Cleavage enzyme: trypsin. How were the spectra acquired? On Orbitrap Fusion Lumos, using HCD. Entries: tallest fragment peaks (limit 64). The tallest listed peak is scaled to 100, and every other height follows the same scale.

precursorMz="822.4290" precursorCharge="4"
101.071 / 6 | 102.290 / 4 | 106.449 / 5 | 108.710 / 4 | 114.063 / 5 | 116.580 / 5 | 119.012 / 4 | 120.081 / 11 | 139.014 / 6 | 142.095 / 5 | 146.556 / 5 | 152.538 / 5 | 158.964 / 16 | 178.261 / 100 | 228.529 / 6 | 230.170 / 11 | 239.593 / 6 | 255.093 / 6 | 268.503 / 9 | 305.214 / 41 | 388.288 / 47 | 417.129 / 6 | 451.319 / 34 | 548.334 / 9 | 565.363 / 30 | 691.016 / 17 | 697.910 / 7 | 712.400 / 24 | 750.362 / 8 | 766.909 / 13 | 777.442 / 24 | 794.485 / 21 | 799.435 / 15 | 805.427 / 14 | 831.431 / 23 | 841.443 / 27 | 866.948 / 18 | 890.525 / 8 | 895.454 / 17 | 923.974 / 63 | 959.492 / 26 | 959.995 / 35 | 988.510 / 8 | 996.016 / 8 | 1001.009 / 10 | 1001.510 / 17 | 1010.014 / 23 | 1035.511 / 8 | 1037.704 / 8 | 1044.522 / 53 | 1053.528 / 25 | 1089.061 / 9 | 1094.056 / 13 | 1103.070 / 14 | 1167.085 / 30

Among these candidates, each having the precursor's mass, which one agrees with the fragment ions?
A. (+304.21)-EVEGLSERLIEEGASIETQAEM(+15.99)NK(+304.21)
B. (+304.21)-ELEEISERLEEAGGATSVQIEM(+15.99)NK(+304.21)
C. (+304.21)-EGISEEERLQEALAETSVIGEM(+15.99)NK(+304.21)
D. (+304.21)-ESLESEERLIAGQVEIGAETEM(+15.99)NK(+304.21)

Option B: (+304.21)-ELEEISERLEEAGGATSVQIEM(+15.99)NK(+304.21).

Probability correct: 99%
Fragment matches:
ion	m/z
b14^2+	923.974
b17-H2O^2+	1044.522
whole tag	305.214
b15^2+ isotope	959.995
y1	451.319
b19^2+	1167.085
y2	565.363
y4	841.443
b15^2+	959.492
b17^2+	1053.528
y3	712.400
y4-CH4SO	777.442
b16^2+	1010.014
b11^2+	831.431
b12^2+	866.948
b16-NH3^2+	1001.510
b13^2+	895.454
b18^2+	1103.070
b4	805.427
b10^2+	766.909
b18-H2O^2+	1094.056
b16-H2O^2+	1001.009
y2-NH3	548.334
y5-CH4SO	890.525
Q immonium	101.071